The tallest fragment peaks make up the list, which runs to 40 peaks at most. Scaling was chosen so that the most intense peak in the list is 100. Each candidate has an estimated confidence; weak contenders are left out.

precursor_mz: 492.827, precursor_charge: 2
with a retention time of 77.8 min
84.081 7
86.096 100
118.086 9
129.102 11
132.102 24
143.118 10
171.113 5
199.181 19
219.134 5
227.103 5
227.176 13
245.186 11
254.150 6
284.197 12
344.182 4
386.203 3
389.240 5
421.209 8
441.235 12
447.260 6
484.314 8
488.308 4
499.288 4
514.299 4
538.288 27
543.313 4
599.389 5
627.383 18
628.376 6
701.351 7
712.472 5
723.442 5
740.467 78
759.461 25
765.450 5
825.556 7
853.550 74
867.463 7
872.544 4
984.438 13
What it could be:
1. KQEKLILL | possible
2. KEQKLLIL | unlikely
3. KLSQGILII | unlikely
Explained peaks under the best match: 84.081 [immonium K-NH3] | 86.096 [immonium L/I] | 132.102 [y1] | 227.176 [y2-H2O] | 245.186 [y2] | 386.203 [b3] | 484.314 [p-NH3 2+] | 499.288 [int QEKL] | 514.299 [b4] | 599.389 [a5] | 627.383 [b5] | 712.472 [a6] | 723.442 [b6-NH3] | 740.467 [b6] | 825.556 [a7] | 853.550 [b7]
Probably co-isolated: GIIYPPPEV, 2+, precursor 492.77. Ions: 118.086 [y1] | 171.113 [b2] | 284.197 [b3] | 344.182 [y3] | 441.235 [y4] | 447.260 [b4] | 538.288 [y5] | 701.351 [y6] | 867.463 [b8]

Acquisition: The sample analysed here came from Homo sapiens. Recorded for this sample: run type: fraction series; strain: SK-N-MC expressing HLA-A*02:01; material: cells; health: Ewing sarcoma; treatment: untreated; extract: HLA class I peptides (bb7.2 immunoprecipitation); fraction: 1. Note that the peptides were measured with no protease digestion. The instrument in this experiment was Orbitrap Fusion.